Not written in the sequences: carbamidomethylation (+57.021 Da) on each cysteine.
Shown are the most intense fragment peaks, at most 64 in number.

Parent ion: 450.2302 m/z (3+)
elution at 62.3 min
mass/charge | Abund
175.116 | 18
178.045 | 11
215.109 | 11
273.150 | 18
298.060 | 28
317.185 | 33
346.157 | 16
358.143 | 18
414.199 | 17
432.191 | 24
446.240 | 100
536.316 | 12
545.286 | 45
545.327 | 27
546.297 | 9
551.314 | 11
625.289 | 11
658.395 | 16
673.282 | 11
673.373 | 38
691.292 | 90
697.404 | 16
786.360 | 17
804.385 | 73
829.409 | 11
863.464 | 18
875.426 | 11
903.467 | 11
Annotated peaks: 175.116 y1 +R, 446.240 y4 +EAA, 273.150 y5(2+) +V, 658.395 y6 +I, 691.292 b6, 804.385 b7 +I, 215.109 y4-NH3(2+), 673.282 b6-H2O, 786.360 b7-H2O
Candidate peptides:
1. VLSM(+15.99)DEIVEAAR, probability 0.90
PTMs: oxidation on M4; Elemental formula: C56H97N15O21S; Monoisotopic mass: 1347.6704 Da; Matched intensity: 49%; Backbone bonds with an ion: 4 of 11; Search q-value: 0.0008; Protein: ATP-binding cassette sub-family B member (D915_001064, A0A4E0RJ38); Organism: Fasciola hepatica; Measured neutral mass: 1347.669 Da

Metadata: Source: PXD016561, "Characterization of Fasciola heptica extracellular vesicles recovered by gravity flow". The sample was sourced from Fasciola hepatica. The study characterises the protein cargo of extracellular vesicles released in vitro by adult Fasciola hepatica and isolated by a gravity flow dialysis method, comparing it with vesicles from differential centrifugation, and tests their immunomodulatory effects on murine dendritic cells. The deposited data are a shotgun proteomics identification of the gravity-flow vesicles. The protease here was trypsin.